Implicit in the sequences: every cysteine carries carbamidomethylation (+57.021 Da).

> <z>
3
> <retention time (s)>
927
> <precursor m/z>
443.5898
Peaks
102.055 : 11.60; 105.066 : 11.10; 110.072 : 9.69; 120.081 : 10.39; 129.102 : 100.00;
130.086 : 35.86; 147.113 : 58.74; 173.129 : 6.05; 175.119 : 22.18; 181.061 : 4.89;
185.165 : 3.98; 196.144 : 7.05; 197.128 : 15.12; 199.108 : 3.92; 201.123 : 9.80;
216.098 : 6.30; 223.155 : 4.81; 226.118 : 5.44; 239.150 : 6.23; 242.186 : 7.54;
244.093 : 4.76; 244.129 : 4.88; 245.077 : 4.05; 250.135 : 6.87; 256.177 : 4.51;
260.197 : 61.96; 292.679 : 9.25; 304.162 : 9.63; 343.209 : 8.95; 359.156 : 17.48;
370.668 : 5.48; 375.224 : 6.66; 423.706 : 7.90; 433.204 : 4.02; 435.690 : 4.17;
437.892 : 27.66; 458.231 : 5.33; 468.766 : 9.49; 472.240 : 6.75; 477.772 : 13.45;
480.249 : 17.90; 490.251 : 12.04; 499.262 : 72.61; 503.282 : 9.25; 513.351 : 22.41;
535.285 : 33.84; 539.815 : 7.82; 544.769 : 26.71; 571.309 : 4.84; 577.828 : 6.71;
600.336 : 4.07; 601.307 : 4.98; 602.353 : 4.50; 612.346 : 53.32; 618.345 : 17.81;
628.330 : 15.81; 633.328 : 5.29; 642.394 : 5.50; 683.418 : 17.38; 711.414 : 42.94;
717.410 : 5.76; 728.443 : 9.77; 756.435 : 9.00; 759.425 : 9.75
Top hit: VRQDLVKDDIK (very strong)
Calculated mass: 1327.7460 Da | Explained intensity: 63% | Backbone bonds with an ion: 8 of 10 | From protein: Pyruvate dehydrogenase protein X component, mitochondrial (PDHX, O00330) | Neutral mass: 1327.748 Da
Annotated peaks: 120.081 (b2-NH3²⁺), 129.102 (y1-H2O), 130.086 (y1-NH3), 147.113 (y1), 216.098 (internal QD-CO), 239.150 (b2-NH3), 242.186 (y2-H2O), 244.093 (internal QD), 244.129 (internal KD), 250.135 (b4²⁺), 256.177 (b2), 260.197 (y2), 359.156 (internal KDD), 375.224 (y3), 468.766 (b8-H2O²⁺), 472.240 (y4-H2O), 477.772 (b8²⁺), 490.251 (y4), 499.262 (b4), 535.285 (b9²⁺), 600.336 (y5-H2O), 612.346 (b5), 618.345 (y5), 683.418 (a6), 711.414 (b6), 717.410 (y6)

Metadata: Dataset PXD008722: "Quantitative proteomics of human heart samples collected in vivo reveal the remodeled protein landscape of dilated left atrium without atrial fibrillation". Taxon: Homo sapiens. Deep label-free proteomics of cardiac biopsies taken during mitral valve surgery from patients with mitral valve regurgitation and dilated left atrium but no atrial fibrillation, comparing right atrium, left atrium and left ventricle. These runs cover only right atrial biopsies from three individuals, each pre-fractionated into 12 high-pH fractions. Sample conditions: material: right atrium biopsy; clinical group: mitral valve regurgitation; fraction: 7. Protein cleavage by trypsin. The instrument in this experiment was Q Exactive; ions were fragmented by HCD.